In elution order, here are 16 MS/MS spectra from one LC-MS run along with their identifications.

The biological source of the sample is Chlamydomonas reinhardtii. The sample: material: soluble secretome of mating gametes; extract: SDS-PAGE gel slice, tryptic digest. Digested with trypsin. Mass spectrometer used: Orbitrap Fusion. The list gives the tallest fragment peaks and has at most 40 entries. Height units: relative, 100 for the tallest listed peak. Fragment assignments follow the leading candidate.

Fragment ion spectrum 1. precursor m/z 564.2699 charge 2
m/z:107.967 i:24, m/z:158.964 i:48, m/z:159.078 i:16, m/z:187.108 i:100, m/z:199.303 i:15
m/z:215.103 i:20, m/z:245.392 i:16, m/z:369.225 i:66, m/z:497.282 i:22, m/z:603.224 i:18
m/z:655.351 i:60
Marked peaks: 187.11 = a(2); 369.23 = y(3); 655.35 = y(7); 497.28 = y(5); 215.10 = b(2); 159.08 = int(GT)
Putative peptide: DVEEGTGAPPR, 90%
Modifications: none | Mass error: -0.2 ppm | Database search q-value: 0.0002 | Source protein: peptidylprolyl isomerase (CHLRE_16g675500v5, A8J3L3) | Order not fixed by the main ion series: D1-V2, G5-T6, G7-A8, P9-R11

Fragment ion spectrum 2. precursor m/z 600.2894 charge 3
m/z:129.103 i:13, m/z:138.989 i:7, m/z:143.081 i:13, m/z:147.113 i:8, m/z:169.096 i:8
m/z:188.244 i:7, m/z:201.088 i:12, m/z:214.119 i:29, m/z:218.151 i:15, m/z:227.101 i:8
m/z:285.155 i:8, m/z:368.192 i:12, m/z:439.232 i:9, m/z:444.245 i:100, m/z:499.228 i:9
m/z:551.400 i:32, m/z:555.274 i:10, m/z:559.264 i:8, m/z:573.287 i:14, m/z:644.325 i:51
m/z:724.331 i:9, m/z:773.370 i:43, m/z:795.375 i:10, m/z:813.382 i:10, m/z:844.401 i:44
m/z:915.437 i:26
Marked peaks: 444.25 = y(4); 644.33 = y(6); 844.40 = y(8); 773.37 = y(7); 214.12 = b(3); 915.44 = y(9); 218.15 = y(2); 573.29 = y(5); 143.08 = b(2); 129.10 = y(1)-H2O; 201.09 = int(AE); 368.19 = b(5)-H2O; 555.27 = y(5)-H2O; 813.38 = b(12); 795.38 = b(12)-H2O; 439.23 = b(6)-H2O; 285.16 = b(4); 227.10 = int(EP); 147.11 = y(1)
Putative peptide: AAAATAAGGGGGAAAEAEPEAK, 99%
Modifications: none | Mass error: -1.6 ppm | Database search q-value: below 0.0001 | Source protein: THUMP domain-containing protein (CHLRE_14g629550v5, A0A2K3CYK3) | Order not fixed by the main ion series: T5-G12, P19-E20

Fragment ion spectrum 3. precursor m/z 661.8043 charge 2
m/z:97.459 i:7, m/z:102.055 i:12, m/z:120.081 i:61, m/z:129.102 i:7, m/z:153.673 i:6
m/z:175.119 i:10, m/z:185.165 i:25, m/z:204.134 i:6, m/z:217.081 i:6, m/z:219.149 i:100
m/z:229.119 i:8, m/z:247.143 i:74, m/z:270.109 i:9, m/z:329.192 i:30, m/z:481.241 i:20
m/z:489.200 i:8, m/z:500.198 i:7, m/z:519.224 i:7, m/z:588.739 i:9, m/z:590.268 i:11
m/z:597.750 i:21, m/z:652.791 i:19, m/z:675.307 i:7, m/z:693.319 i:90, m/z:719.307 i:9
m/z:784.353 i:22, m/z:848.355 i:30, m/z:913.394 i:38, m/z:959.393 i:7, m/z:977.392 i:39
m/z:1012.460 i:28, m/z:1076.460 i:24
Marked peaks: 219.15 = a(2); 247.14 = b(2); 120.08 = immonium F; 977.39 = y(8); 913.39 = y(8)-CH4SO; 848.36 = y(7); 329.19 = y(3); 1012.46 = y(9)-CH4SO; 1076.46 = y(9); 784.35 = y(7)-CH4SO; 652.79 = prec-H2O++; 102.06 = immonium E; 590.27 = y(5); 175.12 = y(1); 719.31 = y(6); 229.12 = int(VE); 489.20 = y(8)++; 959.39 = y(8)-H2O
Putative peptide: VFVEEENM[+15.9949]PGR, 99%
Modifications: oxidation on M8 | Mass error: -2.4 ppm | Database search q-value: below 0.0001 | Source protein: Uncharacterized protein (CHLRE_17g739550v5, A8IR01) | Order not fixed by the main ion series: V1-F2, N7-M8, P9-G10

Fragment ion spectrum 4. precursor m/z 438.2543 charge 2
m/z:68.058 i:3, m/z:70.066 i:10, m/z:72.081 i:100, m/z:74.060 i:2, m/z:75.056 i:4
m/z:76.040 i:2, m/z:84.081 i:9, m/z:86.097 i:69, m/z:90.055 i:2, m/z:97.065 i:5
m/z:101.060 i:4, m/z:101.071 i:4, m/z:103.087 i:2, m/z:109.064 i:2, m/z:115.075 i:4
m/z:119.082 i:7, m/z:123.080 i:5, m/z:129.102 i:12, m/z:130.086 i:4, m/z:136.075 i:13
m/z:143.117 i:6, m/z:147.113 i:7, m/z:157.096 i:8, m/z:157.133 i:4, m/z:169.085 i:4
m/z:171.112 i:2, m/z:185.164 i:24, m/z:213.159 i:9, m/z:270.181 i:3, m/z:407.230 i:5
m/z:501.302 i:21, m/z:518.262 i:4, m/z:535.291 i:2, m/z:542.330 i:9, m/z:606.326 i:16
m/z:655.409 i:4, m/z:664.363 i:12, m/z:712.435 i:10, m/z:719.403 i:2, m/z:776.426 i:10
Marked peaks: 72.08 = immonium V; 86.10 = immonium L/I; 606.33 = y(5); 129.10 = a(2); 776.43 = y(7); 712.44 = y(7)-CH4SO; 542.33 = y(5)-CH4SO; 84.08 = immonium K-NH3; 157.10 = b(2); 147.11 = y(1); 143.12 = int(GL-CO); 407.23 = y(3); 518.26 = y(4)-NH3; 130.09 = y(1)-NH3; 655.41 = y(6)-CH4SO; 101.07 = immonium Q; 270.18 = b(3); 171.11 = int(GL); 535.29 = y(4); 719.40 = y(6)
Putative peptide: VGLAQM[+15.9949]LK, 99%
Modifications: oxidation on M6 | Mass error: -0.7 ppm | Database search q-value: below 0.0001 | Source protein: pyridoxal 5'-phosphate synthase (glutamine hydrolyzing) (CHLRE_15g643550v5, A0A2K3CWZ6) | Order not fixed by the main ion series: M6-L7

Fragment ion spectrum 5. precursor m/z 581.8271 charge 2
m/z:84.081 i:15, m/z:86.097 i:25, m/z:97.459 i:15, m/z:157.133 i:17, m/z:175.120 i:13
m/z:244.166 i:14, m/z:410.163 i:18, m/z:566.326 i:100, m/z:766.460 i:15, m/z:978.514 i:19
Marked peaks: 566.33 = y(5); 86.10 = immonium L/I; 978.51 = y(9); 157.13 = a(2); 84.08 = immonium K-NH3; 766.46 = y(7); 244.17 = y(2)
Putative peptide: ALPDSLPPQPK, 90%
Modifications: none | Mass error: +0.2 ppm | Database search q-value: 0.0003 | Source protein: Uncharacterized protein (CHLRE_12g503450v5, A8IJK6) | Order not fixed by the main ion series: A1-L2, P3-D4, S5-L6, P7-Q9, P10-K11

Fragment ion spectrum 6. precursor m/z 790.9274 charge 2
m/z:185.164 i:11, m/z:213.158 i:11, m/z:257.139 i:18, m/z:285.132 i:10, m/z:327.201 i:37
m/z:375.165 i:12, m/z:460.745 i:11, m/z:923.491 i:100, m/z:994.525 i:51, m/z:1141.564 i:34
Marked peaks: 923.49 = y(9); 994.53 = y(10); 327.20 = b(3); 1141.56 = y(11); 185.16 = a(2); 213.16 = b(2)
Putative peptide: LVNLM[+15.9949]APASEHAALK, 90%
Modifications: oxidation on M5 | Mass error: +0.7 ppm | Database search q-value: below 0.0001 | Order not fixed by the main ion series: L1-V2, P7-K15

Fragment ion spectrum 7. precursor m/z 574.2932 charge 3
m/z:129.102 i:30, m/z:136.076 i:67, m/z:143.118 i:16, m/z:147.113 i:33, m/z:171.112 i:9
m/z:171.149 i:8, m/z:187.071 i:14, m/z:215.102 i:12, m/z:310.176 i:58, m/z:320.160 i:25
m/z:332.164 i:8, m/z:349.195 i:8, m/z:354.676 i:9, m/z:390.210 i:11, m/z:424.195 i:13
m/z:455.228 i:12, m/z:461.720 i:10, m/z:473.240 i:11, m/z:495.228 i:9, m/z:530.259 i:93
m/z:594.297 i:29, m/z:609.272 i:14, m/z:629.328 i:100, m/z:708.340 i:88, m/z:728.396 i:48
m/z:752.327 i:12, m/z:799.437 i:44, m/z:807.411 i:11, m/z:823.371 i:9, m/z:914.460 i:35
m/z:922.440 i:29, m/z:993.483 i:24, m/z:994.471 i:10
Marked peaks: 629.33 = y(5); 530.26 = y(4); 708.34 = b(7); 136.08 = immonium Y; 310.18 = y(2); 728.40 = y(6); 799.44 = y(7); 914.46 = y(8); 147.11 = y(1); 129.10 = y(1)-H2O; 594.30 = b(6); 922.44 = b(9); 320.16 = int(VGY); 993.48 = b(10); 143.12 = a(2); 187.07 = int(DA); 424.20 = int(ATHN); 215.10 = int(VD); 455.23 = y(3)-H2O; 807.41 = b(8); 473.24 = y(3); 461.72 = b(9)++; 171.11 = b(2); 354.68 = b(7)++
Putative peptide: VATHNANVDAVVGYYK, 99%
Modifications: none | Mass error: -0.2 ppm | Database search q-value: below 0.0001 | Source protein: adenylate kinase (CHLRE_12g494850v5, A8JDN2) | Order not fixed by the main ion series: V1-A2, T3-A6

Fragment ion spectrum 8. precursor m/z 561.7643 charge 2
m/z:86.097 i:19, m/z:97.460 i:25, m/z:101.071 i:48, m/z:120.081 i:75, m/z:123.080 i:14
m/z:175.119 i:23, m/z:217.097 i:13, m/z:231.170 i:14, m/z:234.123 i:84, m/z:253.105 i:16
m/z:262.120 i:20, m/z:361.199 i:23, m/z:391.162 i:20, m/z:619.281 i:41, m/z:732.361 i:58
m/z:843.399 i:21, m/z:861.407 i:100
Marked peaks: 861.41 = y(6); 234.12 = a(2); 120.08 = immonium F; 732.36 = y(5); 619.28 = y(4); 361.20 = y(2); 175.12 = y(1); 843.40 = y(6)-H2O; 391.16 = b(3); 262.12 = b(2); 86.10 = immonium L/I
Putative peptide: NFEIEEWR, 99%
Modifications: none | Mass error: -0.1 ppm | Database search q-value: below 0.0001 | Source protein: Elongation factor 3 (CHLRE_04g222700v5, A8ISZ1) | Order not fixed by the main ion series: N1-F2

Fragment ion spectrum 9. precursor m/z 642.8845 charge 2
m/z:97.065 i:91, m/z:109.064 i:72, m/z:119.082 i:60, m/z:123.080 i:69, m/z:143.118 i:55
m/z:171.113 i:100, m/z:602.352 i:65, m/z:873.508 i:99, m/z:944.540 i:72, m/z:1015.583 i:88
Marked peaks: 171.11 = b(2); 873.51 = y(9); 1015.58 = y(11); 944.54 = y(10); 602.35 = y(6); 143.12 = a(2)
Putative peptide: GLVAAGTLLVTGGR, 90%
Modifications: none | Mass error: -1.3 ppm | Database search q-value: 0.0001 | Source protein: Phospholipase A-2-activating protein (CHLRE_09g389912v5, A0A2K3DE20) | Order not fixed by the main ion series: G1-L2, G6-L8, L9-R14

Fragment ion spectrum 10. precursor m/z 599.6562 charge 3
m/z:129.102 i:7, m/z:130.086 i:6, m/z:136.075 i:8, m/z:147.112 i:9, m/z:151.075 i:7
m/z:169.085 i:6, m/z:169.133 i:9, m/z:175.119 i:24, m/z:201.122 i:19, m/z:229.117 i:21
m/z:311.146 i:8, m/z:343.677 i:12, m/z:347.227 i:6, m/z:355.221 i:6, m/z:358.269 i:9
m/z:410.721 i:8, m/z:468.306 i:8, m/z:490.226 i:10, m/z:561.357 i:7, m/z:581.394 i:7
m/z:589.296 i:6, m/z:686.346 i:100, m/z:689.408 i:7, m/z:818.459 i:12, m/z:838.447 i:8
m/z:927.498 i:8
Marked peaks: 686.35 = y(6); 175.12 = y(1); 229.12 = int(VE); 201.12 = int(VE-CO); 343.68 = y(6)++; 490.23 = y(4); 927.50 = b(10); 838.45 = b(9)-H2O; 589.30 = y(5)
Putative peptide: APFPAVATTAALPVEADR, 90%
Modifications: none | Mass error: -0.0 ppm | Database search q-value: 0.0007 | Source protein: Uncharacterized protein (CHLRE_13g563150v5, A8HR93) | Order not fixed by the main ion series: A1-A10, A11-L12, E15-D17

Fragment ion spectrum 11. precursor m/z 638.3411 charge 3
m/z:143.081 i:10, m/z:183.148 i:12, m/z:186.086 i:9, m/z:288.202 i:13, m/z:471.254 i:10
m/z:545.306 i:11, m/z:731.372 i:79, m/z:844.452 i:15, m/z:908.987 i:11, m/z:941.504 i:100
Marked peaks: 941.50 = y(8); 731.37 = y(6); 844.45 = b(9); 288.20 = y(2); 545.31 = y(4); 471.25 = y(8)++; 143.08 = int(AA); 186.09 = int(GQ)
Putative peptide: LEGFVVAAGQPLGEQELR, 90%
Modifications: none | Mass error: -2.1 ppm | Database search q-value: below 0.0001 | Source protein: tRNA ligase phosphodiesterase domain-containing protein (CHLRE_07g352800v5, A0A2K3DLH3) | Order not fixed by the main ion series: L1-G9, P11-L12, G13-E14, Q15-E16, L17-R18

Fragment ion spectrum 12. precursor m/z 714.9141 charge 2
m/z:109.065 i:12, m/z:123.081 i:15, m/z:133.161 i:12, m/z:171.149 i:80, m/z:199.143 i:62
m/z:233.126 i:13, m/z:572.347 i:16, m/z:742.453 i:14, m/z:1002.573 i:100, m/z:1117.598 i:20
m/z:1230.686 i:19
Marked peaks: 1002.57 = y(9); 171.15 = a(2); 199.14 = b(2); 1117.60 = y(10); 1230.69 = y(11); 572.35 = y(5); 742.45 = y(7)
Putative peptide: VVLDPYAVAVLNR, 90%
Modifications: none | Mass error: -0.0 ppm | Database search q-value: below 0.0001 | Order not fixed by the main ion series: P5-Y6, A7-V8, A9-R13

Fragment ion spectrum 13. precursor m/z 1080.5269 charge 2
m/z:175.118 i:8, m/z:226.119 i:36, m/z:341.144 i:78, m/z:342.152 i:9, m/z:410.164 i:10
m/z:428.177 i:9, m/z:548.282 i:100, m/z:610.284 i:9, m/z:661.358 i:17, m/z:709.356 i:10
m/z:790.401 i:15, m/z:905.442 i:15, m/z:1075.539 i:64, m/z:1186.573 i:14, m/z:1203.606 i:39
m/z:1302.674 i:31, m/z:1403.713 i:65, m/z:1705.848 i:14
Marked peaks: 548.28 = y(4); 341.14 = int(PQD); 1403.71 = y(12); 1075.54 = y(9); 1203.61 = y(10); 226.12 = int(PQ); 1302.67 = y(11); 661.36 = y(5); 905.44 = y(7); 790.40 = y(6); 1186.57 = y(10)-NH3; 428.18 = int(PQDS); 175.12 = y(1)
Putative peptide: ETPQDSVTVQGIDEIPFER, 99%
Modifications: none | Mass error: +0.5 ppm | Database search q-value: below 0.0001 | Source protein: Eukaryotic translation initiation factor 3 subunit G (CHLRE_06g269450v5, A0A2K3DN75) | Order not fixed by the main ion series: E1-V7, G11-I12, P16-E18

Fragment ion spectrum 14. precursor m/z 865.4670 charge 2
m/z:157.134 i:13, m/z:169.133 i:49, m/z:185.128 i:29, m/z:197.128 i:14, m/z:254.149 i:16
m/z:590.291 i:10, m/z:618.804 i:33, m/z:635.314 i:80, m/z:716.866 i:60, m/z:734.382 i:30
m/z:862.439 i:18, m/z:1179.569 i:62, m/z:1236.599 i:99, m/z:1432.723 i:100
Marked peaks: 1432.72 = y(13); 1236.60 = y(11); 635.31 = y(5); 1179.57 = y(10); 716.87 = y(13)++; 169.13 = int(PV-CO); 618.80 = y(11)++; 734.38 = y(6); 185.13 = b(2); 862.44 = y(7); 254.15 = int(PVG); 197.13 = int(PV); 157.13 = a(2); 590.29 = y(10)++
Putative peptide: ALIPVGPGYQVPFSER, 90%
Modifications: none | Mass error: -0.3 ppm | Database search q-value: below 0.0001 | Source protein: NADH:flavin oxidoreductase/NADH oxidase N-terminal domain-containing protein (CHLRE_01g050150v5, A0A2K3E7Z6) | Order not fixed by the main ion series: A1-L2, P4-V5, P7-Y9, P12-R16

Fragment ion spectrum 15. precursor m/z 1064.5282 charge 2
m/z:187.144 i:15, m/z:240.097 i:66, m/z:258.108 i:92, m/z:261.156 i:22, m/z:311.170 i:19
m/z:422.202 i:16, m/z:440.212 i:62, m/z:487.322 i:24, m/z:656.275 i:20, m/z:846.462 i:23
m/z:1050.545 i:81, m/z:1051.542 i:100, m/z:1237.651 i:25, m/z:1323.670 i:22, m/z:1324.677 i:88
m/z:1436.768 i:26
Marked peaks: 1051.54 = y(9) M+1; 258.11 = b(2); 1050.55 = y(9); 240.10 = b(2)-H2O; 440.21 = b(4)-H2O; 1436.77 = y(13); 487.32 = y(4); 846.46 = y(7); 1323.67 = y(12); 261.16 = y(2)
Putative peptide: EQVTSM[+15.9949]LSSVGFTEELLNK, 90%
Modifications: oxidation on M6 | Mass error: +0.6 ppm | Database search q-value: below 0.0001 | Source protein: Elongation factor 3 (CHLRE_04g222700v5, A8ISZ1) | Order not fixed by the main ion series: E1-Q2, V3-M6, S8-V10, G11-F12, T13-E15, N18-K19

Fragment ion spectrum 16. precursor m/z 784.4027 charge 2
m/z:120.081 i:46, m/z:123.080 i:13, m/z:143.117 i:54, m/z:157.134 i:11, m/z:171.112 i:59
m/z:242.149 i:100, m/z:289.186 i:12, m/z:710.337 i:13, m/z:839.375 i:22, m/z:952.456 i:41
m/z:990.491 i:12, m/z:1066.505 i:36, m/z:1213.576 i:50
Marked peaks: 242.15 = b(3); 171.11 = b(2); 143.12 = a(2); 1213.58 = y(10); 120.08 = immonium F; 952.46 = y(8); 1066.51 = y(9); 839.38 = y(7); 710.34 = y(6); 289.19 = y(3)
Putative peptide: GIALFNLEEYEAAK, 99%
Modifications: none | Mass error: -1.4 ppm | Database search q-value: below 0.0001 | Source protein: Protein SGT1 homolog (CHLRE_12g513600v5, A0A2K3D3K8) | Order not fixed by the main ion series: G1-I2, E9-E11, A12-K14